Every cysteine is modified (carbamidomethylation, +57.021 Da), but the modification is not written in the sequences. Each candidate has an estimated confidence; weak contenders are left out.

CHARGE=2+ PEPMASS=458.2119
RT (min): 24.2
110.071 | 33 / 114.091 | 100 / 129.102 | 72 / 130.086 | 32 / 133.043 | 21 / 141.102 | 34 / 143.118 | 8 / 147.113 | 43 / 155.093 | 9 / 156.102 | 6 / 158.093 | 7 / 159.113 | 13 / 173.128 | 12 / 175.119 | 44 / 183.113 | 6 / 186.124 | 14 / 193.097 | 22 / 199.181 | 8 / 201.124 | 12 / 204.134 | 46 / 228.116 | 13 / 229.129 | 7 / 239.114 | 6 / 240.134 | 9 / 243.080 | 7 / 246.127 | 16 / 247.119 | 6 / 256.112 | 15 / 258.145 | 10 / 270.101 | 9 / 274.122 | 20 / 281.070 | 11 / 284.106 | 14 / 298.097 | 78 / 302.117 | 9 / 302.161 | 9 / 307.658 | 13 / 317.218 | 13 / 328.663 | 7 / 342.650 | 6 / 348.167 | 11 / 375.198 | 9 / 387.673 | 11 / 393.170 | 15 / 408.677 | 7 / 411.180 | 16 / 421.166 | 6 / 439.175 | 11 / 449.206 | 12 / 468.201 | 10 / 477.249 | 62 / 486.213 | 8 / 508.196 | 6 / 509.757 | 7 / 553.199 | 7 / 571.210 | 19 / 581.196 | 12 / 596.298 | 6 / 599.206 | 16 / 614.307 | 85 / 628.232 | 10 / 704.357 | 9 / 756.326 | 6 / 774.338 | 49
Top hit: (ac)-VCHCLGK, probability 99%
PTMs: acetylation on the N-terminus
Elemental formula: C37H62N12O11S2
Calculated mass: 914.4102 Da
Error: -1.1 ppm
Explained intensity: 67%
Neutral mass: 914.409 Da
Identified fragments: 110.07 (Imm-H), 114.09 (a1+), 129.10 (y1-H2O+), 130.09 (y1-NH3+), 133.04 (Imm-C(cam)), 147.11 (y1+), 186.12 (y2-H2O+), 204.13 (y2+), 270.10 (int. CH-CO), 274.12 (a2+), 284.11 (b2-H2O+), 298.10 (int. CH), 302.12 (b2+), 307.66 (y5++), 317.22 (y3+), 387.67 (y6++), 411.18 (a3+), 421.17 (b3-H2O+), 439.18 (b3+), 449.21 (precursor-H2O++), 468.20 (int. HCLG), 477.25 (y4+), 571.21 (a4+), 581.20 (b4-H2O+), 599.21 (b4+), 614.31 (y5+), 774.34 (y6+)

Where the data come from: Sample source (organism): Homo sapiens. Conditions of this sample: clinical group: histologically normal; time: adult; material: spinal cord; extract: SDS-PAGE gel protein fractionation; method: gel fractionation, LTQ Orbitrap Elite; fraction: 06. Peptide fragmentation: HCD.